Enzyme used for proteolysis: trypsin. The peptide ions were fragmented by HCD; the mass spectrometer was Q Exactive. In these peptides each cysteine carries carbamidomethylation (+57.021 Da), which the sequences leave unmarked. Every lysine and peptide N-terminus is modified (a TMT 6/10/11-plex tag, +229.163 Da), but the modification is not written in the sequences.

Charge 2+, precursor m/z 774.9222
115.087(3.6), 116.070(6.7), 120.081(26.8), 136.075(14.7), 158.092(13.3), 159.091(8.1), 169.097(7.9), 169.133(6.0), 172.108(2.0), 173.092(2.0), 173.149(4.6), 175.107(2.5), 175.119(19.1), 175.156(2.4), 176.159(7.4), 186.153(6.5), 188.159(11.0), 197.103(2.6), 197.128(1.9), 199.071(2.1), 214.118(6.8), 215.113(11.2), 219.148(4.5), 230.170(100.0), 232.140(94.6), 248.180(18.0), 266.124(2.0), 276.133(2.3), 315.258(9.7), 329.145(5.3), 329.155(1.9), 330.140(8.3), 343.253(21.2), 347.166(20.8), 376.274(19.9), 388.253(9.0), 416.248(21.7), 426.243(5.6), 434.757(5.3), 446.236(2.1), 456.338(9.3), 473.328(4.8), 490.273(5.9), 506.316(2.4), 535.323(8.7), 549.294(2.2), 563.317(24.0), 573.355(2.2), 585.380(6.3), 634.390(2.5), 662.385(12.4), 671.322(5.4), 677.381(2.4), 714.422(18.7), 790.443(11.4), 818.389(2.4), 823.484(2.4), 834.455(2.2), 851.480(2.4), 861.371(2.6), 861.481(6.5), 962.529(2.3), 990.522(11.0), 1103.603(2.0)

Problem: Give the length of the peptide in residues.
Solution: Peptide length = 11 residues.

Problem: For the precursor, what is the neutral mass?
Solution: In daltons, 1547.830, from (m/z − 1.00728) × 2.

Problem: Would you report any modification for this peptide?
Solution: Yes, as follows: deamidation on N9.

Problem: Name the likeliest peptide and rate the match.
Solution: WFVQAELVN(+0.98)GR
Confidence: secure, 99%

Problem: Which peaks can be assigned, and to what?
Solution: 175.119 y1, 232.140 y2, 347.166 y3, 446.236 y4, 416.248 b1, 563.317 b2, 662.385 b3, 790.443 b4, 861.481 b5, 990.522 b6, 1103.603 b7, 158.092 y1-NH3, 215.113 y2-NH3, 329.155 y3-H2O, 330.140 y3-NH3, 388.253 a1, 535.323 a2, 634.390 a3, 962.529 a6, 329.145 int. QAE, 120.081 imm. F, 159.091 imm. W, 230.170 intact tag